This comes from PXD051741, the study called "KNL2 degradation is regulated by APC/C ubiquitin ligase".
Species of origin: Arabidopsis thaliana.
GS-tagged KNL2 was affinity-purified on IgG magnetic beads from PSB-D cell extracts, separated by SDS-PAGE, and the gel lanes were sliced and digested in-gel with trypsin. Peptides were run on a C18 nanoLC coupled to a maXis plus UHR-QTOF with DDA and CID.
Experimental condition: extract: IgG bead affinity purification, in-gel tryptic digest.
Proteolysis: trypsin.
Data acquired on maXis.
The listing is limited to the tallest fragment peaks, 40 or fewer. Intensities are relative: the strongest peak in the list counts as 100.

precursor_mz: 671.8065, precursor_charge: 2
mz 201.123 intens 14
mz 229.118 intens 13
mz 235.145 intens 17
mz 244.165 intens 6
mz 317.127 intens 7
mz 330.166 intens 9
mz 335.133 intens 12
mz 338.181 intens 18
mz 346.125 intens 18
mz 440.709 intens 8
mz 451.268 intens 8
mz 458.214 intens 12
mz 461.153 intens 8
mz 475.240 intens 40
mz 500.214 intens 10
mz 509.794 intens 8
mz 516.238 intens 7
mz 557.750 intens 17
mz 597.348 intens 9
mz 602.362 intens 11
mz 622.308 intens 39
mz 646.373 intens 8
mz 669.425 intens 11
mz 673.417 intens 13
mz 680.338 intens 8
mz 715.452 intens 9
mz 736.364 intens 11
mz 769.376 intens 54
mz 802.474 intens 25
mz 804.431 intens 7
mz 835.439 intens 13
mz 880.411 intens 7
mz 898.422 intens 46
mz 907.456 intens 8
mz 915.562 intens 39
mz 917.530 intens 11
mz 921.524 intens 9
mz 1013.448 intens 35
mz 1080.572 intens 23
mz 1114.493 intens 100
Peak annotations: y2 +YR (338.181) | y3 +H (475.240) | y4 +F (622.308) | y5 +F (769.376) | y6 +E (898.422) | y7 +D (1013.448) | y8 +T (1114.493) | y8 2+ (557.750) | b2 +DI (229.118) | b3 +T (330.166) | y3-NH3 (458.214) | y6-H2O (880.411) | y6-H2O 2+ (440.709) | a2 (201.123) | int TDE (346.125)
Best match: DITDEFFHYR
Chance of being right: 0.99
Alternative assignments: none close
Formula: C62H83N15O19
Theoretical neutral mass: 1341.5990 Da
Bonds covered: 7 of 9
Taxon: Arabidopsis thaliana
Observed mass: 1341.598 Da
Order not fixed by the main ion series: D1-I2, Y9-R10